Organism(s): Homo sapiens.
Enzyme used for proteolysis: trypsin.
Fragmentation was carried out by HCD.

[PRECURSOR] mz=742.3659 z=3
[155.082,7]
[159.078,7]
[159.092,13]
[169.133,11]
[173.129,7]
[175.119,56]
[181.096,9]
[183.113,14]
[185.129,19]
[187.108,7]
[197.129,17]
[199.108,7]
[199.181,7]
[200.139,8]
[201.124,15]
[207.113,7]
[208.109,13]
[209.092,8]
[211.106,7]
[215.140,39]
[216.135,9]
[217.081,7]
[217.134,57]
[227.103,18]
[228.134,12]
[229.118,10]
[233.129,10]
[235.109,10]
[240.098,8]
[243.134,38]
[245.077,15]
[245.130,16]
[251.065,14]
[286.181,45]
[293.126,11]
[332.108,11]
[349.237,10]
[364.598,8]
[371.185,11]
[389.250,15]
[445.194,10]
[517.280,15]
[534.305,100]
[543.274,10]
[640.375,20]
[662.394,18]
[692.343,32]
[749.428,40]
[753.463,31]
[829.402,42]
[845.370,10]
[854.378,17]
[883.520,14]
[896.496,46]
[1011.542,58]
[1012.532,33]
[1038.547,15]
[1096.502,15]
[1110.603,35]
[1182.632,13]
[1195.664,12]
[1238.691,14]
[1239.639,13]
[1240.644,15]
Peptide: Q(+0.98)PAPFSDEIEVDFSKPYVR
Conf.: 0.80
Other contenders: QPAPFSDEIEVDFSKPYVR isolated at M+1 (confidence 0.20)
A deamidated peptide is hard to tell from a heavier isotope of the unmodified one.
Protein: Choline-phosphate cytidylyltransferase A (PCYT1A, P49585) | Protein positions: 43-61 | Observed mass: 2224.076 Da
Matched peaks, taking the likeliest candidate:
m/z 175.119: y1
m/z 199.108: a2
m/z 209.092: b2-H2O
m/z 227.103: b2
m/z 332.108: int(SDE)
m/z 445.194: int(SDEI)
m/z 517.280: y4-NH3
m/z 534.305: y4
m/z 662.394: y5
m/z 749.428: y6
m/z 896.496: y7
m/z 1011.542: y8
m/z 1110.603: y9
m/z 1239.639: y10
m/z 1240.644: y10 iso1